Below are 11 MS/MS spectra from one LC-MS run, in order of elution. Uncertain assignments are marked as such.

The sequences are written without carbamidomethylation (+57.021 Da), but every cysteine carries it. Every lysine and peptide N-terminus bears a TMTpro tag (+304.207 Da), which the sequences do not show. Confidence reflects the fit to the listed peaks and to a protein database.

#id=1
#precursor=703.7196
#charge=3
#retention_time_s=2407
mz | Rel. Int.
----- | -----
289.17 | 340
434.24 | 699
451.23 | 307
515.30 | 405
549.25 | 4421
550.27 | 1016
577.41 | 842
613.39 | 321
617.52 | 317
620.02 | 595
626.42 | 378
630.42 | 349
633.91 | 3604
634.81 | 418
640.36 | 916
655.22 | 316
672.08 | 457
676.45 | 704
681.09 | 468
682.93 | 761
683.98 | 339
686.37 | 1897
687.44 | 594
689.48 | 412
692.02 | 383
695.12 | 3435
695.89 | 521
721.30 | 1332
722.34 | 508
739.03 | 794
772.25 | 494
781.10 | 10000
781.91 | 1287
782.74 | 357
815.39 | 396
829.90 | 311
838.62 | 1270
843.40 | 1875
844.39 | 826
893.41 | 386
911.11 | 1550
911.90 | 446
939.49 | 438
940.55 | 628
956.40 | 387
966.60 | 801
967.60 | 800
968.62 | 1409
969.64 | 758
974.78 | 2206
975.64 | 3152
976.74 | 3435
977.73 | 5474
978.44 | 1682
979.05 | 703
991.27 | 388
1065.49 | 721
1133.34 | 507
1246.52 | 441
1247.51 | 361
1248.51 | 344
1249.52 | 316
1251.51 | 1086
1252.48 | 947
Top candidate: EN(+0.98)GDKIPITNENR (99%)
Ions assigned: y2 289.17 | y7 843.40 | y8 956.40 | y9(2+) 695.12 | y11(2+) 781.10 | y12(2+) 838.62 | b1 434.24 | b2 549.25 | b4 721.30 | b5(2+) 577.41 | b6(2+) 633.91 | b8(2+) 739.03 | b11(2+) 911.11 | y9-NH3(2+) or y9-H2O(2+) 686.37 | b2 M+1 550.27 | b4 M+1 722.34 | y7 M+1 844.39

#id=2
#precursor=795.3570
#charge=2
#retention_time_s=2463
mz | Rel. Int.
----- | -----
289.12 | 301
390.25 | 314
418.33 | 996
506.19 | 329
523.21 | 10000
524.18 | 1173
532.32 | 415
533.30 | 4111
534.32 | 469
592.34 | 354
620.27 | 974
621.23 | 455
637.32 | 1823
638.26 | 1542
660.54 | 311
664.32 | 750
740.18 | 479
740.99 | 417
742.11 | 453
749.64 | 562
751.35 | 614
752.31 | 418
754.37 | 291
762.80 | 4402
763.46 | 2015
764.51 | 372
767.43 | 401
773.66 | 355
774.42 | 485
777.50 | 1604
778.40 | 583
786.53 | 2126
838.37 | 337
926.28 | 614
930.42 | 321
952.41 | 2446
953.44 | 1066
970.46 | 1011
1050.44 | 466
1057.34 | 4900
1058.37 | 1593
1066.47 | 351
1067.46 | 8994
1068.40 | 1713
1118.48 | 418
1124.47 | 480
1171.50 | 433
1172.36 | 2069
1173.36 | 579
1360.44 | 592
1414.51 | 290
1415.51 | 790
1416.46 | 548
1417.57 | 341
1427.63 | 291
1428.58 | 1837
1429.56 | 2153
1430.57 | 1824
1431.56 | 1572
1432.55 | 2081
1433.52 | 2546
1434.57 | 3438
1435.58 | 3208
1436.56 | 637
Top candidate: IDMSSNN(+0.98)GCMR (99%)
Ions assigned: y4 523.21 | y5 638.26 | y8 926.28 | y9 1057.34 | y10 1172.36 | b1 418.33 | b2 533.30 | b3 664.32 | b4 751.35 | b5 838.37 | b6 952.41 | b7 1067.46 | b8 1124.47 | b10 1415.51 | y2-NH3 289.12 | y4-NH3 506.19 | b7-NH3 1050.44 | a1 390.25 | p-H2O(2+) 786.53 | y4 M+1 524.18 | b2 M+1 534.32 | b6 M+1 953.44 | y9 M+1 1058.37 | b7 M+1 1068.40 | y10 M+1 1173.36 | b10 M+1 1416.46

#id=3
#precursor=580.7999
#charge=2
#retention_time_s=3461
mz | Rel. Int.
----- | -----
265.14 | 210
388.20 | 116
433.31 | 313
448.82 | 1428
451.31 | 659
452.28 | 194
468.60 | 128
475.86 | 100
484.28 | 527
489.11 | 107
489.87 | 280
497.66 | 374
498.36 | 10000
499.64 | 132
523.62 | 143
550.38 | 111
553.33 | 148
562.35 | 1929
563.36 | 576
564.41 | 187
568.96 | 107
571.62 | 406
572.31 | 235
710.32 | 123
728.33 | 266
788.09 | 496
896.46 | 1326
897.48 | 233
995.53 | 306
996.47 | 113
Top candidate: QYGNEVF (45%); or something else (55%)
Ions assigned: y2 265.14 | y6 728.33 | b1 433.31 | b5 896.46 | b6 995.53 | y6-H2O 710.32 | b5 M+1 897.48 | b6 M+1 996.47

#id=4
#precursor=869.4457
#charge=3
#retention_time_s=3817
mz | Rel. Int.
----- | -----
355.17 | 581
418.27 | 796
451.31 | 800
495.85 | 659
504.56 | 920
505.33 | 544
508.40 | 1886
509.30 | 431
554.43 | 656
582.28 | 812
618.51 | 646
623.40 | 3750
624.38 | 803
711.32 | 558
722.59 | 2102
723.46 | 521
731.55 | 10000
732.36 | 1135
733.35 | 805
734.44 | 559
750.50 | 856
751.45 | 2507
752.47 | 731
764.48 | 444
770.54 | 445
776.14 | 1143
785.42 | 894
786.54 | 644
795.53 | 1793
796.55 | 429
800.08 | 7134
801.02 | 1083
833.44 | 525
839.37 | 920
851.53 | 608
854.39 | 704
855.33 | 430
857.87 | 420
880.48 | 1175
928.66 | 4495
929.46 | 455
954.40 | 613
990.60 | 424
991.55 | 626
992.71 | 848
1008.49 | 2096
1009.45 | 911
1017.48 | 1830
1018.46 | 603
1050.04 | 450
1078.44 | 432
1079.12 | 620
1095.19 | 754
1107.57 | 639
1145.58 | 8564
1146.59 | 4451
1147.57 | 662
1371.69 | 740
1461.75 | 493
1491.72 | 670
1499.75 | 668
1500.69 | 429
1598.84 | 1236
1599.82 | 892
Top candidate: IGTDYYQPEQVQEQN(+0.98)GK (99%)
Ions assigned: y1 451.31 | y2 508.40 | y3 623.40 | y4 751.45 | y5 880.48 | y6 1008.49 | y7 1107.57 | y7(2+) 554.43 | y8(2+) 618.51 | y10 1461.75 | y10(2+) 731.55 | y11(2+) 795.53 | y16(2+) 1095.19 | b1 418.27 | b5 854.39 | b6 1017.48 | b7 1145.58 | b9 1371.69 | b10 1499.75 | b10(2+) 750.50 | b11 1598.84 | b11(2+) 800.08 | b13(2+) 928.66 | b14(2+) 992.71 | b15(2+) 1050.04 | b16(2+) 1078.44 | y6-H2O 990.60 | y6-NH3 991.55 | y10-H2O(2+) 722.59 | y2 M+1 509.30 | y3 M+1 624.38 | y4 M+1 752.47 | b5 M+1 855.33 | y6 M+1 1009.45 | b6 M+1 1018.46 | b7 M+1 1146.59 | b10 M+1 1500.69 | b11 M+1 1599.82

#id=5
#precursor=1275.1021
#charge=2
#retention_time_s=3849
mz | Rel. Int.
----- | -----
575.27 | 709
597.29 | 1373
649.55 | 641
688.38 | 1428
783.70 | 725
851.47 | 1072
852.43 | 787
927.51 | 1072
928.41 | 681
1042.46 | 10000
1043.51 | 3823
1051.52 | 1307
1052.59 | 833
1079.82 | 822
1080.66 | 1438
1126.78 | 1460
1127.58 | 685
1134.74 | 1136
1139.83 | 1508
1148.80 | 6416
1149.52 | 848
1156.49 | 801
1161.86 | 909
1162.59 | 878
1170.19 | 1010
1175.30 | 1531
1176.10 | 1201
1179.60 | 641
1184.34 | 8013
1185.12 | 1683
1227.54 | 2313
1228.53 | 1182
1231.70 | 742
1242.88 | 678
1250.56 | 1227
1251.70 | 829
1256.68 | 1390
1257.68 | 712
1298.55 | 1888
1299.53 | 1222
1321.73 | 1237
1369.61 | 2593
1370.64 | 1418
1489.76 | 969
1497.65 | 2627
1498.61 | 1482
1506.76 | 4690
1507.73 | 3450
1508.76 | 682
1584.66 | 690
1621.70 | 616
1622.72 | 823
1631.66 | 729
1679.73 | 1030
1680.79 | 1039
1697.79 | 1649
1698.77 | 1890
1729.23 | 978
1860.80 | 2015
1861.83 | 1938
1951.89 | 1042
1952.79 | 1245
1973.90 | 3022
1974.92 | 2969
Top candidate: YEGSGEDGGAAAQSLYIANHAY as its M+1 isotope (99%)
Ions assigned: y5 575.27 | y6 688.38 | y7 851.47 | y9 1051.52 | y10 1179.60 | y11 1250.56 | y12 1321.73 | y15 1506.76 | y16 1621.70 | y20 1951.89 | b2 597.29 | b6 927.51 | b7 1042.46 | b9 1156.49 | b10 1227.54 | b11 1298.55 | b12 1369.61 | b13 1497.65 | b14 1584.66 | b15 1697.79 | b16 1860.80 | b17 1973.90 | b20(2+) 1148.80 | b21(2+) 1184.34 | y10-NH3 1162.59 | y15-NH3 1489.76 | b15-H2O 1679.73 | b6 M+1 928.41 | b7 M+1 1043.51 | y9 M+1 1052.59 | b10 M+1 1228.53 | y11 M+1 1251.70 | b11 M+1 1299.53 | b12 M+1 1370.64 | b13 M+1 1498.61 | y15 M+1 1507.73 | b15 M+1 1698.77 | b16 M+1 1861.83 | y20 M+1 1952.79 | b17 M+1 1974.92

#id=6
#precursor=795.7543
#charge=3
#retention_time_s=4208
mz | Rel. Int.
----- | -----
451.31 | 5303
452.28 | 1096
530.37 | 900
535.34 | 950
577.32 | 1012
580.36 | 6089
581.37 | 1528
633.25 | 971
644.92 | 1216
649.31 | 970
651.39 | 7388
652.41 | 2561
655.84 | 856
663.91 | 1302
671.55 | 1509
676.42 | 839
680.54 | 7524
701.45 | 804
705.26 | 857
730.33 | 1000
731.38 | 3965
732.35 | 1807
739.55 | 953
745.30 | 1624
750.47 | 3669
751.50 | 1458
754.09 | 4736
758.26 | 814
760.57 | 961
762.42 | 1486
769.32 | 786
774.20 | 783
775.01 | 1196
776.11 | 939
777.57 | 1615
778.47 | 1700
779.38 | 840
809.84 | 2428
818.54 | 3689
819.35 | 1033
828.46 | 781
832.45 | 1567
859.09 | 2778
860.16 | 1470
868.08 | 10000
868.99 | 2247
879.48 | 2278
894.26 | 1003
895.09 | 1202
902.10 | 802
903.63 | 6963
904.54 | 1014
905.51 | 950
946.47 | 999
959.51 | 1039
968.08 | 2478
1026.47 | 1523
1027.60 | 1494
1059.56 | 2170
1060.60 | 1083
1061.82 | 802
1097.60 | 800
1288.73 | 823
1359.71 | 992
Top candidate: DDPVTNLNN(+0.98)AFEVAEK (55%); or DDPVTNLN(+0.98)NAFEVAEK (45%)
Positional isomers that this scan does not fully resolve.
Ions assigned, assuming the first: y1 451.31 | y2 580.36 | y3 651.39 | y4 750.47 | y5 879.48 | y6 1026.47 | y7 1097.60 | y9(2+) 663.91 | y11(2+) 777.57 | b2 535.34 | b4 731.38 | b5 832.45 | b6 946.47 | b7 1059.56 | b9 1288.73 | b9(2+) 644.92 | b10 1359.71 | b10(2+) 680.54 | b11(2+) 754.09 | b12(2+) 818.54 | b13(2+) 868.08 | b14(2+) 903.63 | b15(2+) 968.08 | y11-NH3(2+) 769.32 | b10-H2O(2+) 671.55 | b13-H2O(2+) 859.09 | y1 M+1 452.28 | y2 M+1 581.37 | y3 M+1 652.41 | b4 M+1 732.35 | y4 M+1 751.50 | b7 M+1 1060.60

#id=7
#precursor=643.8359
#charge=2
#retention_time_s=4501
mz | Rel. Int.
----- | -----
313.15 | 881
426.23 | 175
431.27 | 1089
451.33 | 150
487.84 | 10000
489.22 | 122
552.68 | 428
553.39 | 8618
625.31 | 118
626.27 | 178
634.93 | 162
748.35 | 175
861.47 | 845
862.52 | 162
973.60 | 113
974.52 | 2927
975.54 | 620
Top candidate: ADQELLMY (90%)
Ions assigned: y2 313.15 | y3 426.23 | b4 748.35 | b5 861.47 | b6 974.52 | b5 M+1 862.52 | b6 M+1 975.54

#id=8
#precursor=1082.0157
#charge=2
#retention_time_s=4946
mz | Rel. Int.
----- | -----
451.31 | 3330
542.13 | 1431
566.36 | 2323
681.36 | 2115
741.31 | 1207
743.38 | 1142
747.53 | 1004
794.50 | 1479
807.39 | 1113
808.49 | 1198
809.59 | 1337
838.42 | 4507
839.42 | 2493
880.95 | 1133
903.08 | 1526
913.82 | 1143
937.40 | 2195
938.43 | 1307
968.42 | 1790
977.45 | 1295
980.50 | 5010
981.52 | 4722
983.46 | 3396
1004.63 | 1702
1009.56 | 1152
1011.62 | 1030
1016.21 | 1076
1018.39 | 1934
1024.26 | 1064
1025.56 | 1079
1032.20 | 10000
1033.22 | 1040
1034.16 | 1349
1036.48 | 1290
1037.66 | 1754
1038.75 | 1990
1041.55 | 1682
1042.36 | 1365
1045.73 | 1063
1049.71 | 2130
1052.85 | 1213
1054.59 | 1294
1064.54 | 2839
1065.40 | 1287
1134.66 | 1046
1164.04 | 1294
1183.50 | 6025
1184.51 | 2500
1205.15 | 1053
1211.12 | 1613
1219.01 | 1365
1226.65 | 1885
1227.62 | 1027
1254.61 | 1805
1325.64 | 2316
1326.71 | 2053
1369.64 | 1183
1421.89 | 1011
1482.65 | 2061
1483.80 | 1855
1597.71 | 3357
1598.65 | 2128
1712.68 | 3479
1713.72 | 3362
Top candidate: ECEDVMDWIN(+0.98)DK (99%)
Ions assigned: y1 451.31 | y2 566.36 | y3 681.36 | y4 794.50 | y5 980.50 | y7 1226.65 | y8 1325.64 | b4 838.42 | b5 937.40 | b7 1183.50 | b8 1369.64 | b9 1482.65 | b10 1597.71 | b11 1712.68 | b4 M+1 839.42 | b5 M+1 938.43 | b7 M+1 1184.51 | y7 M+1 1227.62 | y8 M+1 1326.71 | b9 M+1 1483.80 | b10 M+1 1598.65 | b11 M+1 1713.72

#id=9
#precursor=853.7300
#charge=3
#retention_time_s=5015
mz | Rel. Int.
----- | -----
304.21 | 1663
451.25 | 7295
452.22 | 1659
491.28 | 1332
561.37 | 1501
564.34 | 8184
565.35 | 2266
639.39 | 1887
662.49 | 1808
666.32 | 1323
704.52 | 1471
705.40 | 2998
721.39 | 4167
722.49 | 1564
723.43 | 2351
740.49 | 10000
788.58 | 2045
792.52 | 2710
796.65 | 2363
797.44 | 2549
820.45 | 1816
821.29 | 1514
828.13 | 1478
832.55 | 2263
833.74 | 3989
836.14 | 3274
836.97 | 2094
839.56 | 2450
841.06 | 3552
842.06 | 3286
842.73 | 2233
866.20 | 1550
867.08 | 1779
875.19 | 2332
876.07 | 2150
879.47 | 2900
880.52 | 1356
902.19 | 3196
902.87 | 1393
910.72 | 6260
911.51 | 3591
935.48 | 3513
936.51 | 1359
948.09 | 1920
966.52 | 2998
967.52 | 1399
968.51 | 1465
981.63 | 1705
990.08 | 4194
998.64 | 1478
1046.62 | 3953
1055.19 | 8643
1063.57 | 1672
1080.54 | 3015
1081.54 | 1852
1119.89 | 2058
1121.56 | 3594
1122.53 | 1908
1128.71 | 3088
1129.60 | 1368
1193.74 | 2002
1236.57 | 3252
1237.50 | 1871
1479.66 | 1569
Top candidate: WDVDDWDNENSSAR(+0.98)LFER (90%)
Ions assigned: y2 304.21 | y3 451.25 | y4 564.34 | y5 721.39 | y6 792.52 | y7 879.47 | y8 966.52 | y9 1080.54 | y11(2+) 662.49 | b1 491.28 | b3 705.40 | b4 820.45 | b5 935.48 | b6 1121.56 | b7 1236.57 | b9 1479.66 | b9(2+) 740.49 | b10(2+) 797.44 | b11(2+) 841.06 | b14(2+) 998.64 | b15(2+) 1055.19 | b16(2+) 1128.71 | y9-NH3 1063.57 | y16-H2O(2+) 968.51 | b10-H2O(2+) 788.58 | y3 M+1 452.22 | y4 M+1 565.35 | y5 M+1 722.49 | y7 M+1 880.52 | b5 M+1 936.51 | y8 M+1 967.52 | y9 M+1 1081.54 | b6 M+1 1122.53 | b7 M+1 1237.50

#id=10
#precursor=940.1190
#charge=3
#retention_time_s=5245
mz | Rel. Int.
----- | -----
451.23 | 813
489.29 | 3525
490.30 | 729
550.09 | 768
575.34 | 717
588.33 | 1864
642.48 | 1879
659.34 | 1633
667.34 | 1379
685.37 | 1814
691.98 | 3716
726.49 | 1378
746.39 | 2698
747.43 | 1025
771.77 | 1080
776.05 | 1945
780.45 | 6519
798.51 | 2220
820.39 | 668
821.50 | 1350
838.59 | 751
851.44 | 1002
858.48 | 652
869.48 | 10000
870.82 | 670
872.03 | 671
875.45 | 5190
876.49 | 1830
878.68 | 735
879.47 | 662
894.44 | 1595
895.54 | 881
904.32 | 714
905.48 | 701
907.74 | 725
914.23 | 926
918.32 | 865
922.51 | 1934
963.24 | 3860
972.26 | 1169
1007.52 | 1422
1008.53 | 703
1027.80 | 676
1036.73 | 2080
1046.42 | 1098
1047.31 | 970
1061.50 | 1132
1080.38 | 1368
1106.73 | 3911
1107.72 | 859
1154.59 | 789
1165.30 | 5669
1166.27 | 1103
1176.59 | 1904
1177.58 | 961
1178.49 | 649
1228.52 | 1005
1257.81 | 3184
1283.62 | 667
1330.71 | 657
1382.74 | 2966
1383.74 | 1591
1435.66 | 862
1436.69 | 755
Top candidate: AGAAN(+0.98)GFLM(+15.99)EVCVDSVESAVNAER as its M+1 isotope (85%); or something else (15%)
Ions assigned: y4 489.29 | y5 588.33 | y6 659.34 | y7 746.39 | y8 875.45 | y10 1061.50 | y11 1176.59 | y13 1435.66 | b4 575.34 | b7 894.44 | b8 1007.52 | b9 1154.59 | b10 1283.62 | b11 1382.74 | b11(2+) 691.98 | b12(2+) 771.77 | b13(2+) 821.50 | b15(2+) 922.51 | b16(2+) 972.26 | b17(2+) 1036.73 | b18(2+) 1080.38 | b20(2+) 1165.30 | b22(2+) 1257.81 | y8-NH3 858.48 | b19-H2O(2+) 1106.73 | y4 M+1 490.30 | b7 M+1 895.54 | b8 M+1 1008.53 | y11 M+1 1177.58 | b11 M+1 1383.74 | y13 M+1 1436.69

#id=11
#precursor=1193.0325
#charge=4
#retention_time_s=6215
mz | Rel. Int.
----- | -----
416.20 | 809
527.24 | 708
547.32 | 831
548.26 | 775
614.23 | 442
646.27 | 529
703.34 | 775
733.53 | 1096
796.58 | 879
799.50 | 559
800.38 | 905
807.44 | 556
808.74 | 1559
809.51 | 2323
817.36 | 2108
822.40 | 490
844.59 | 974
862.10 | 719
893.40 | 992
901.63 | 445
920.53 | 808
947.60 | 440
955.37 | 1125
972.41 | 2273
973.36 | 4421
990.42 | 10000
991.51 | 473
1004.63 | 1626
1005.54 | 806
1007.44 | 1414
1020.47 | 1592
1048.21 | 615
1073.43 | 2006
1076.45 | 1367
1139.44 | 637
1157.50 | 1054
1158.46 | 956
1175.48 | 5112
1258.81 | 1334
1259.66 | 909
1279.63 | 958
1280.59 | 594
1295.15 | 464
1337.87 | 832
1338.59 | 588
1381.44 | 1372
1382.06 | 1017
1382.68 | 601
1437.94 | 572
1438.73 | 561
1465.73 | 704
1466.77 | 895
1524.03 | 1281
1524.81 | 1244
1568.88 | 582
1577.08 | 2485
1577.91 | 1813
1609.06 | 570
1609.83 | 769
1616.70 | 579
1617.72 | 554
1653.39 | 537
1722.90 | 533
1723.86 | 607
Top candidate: NQPYIDDEWSGLN(+0.98)GLSSADPNSDWNAPAEEWGNWVDEER as its M+1 isotope (45%); or NQPYIDDEWSGLNGLSSADPN(+0.98)SDWNAPAEEWGNWVDEER as its M+1 isotope (20%); or NQPYIDDEWSGLNGLSSADPNSDWN(+0.98)APAEEWGNWVDEER as its M+1 isotope (20%); or something else (15%)
Ions assigned, assuming the first: y7 947.60 | y13 1616.70 | y14(2+) 844.59 | y15(2+) 901.63 | y21(2+) 1258.81 | y23(2+) 1337.87 | y24(2+) 1381.44 | y27(2+) 1524.03 | y29(2+) 1609.06 | b2 547.32 | b4 807.44 | b5 920.53 | b8 1279.63 | b9 1465.73 | b9(2+) 733.53 | b11 1609.83 | b12 1722.90 | b26(2+) 1577.08 | y3-NH3 416.20 | b19-H2O(2+) 1175.48 | b23-H2O(2+) 1382.06 | y8 or b15(2+) 1004.63 | b8 M+1 1280.59 | y13 M+1 1617.72 | b12 M+1 1723.86

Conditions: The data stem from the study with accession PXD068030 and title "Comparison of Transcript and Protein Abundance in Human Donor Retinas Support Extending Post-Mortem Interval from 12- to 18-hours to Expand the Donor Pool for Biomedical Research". The sample is from Homo sapiens. Recorded for this sample: material: retina (macular punch inferior to fovea); mixed in multiplex: post-mortem interval 12 h and 18 h, 7 donors; fraction: high pH fraction 20% acetonitrile. Digestion: trypsin. Instrument used: Orbitrap Eclipse. Fragmentation used: CID. Fragment m/z values are accurate only to about 0.5.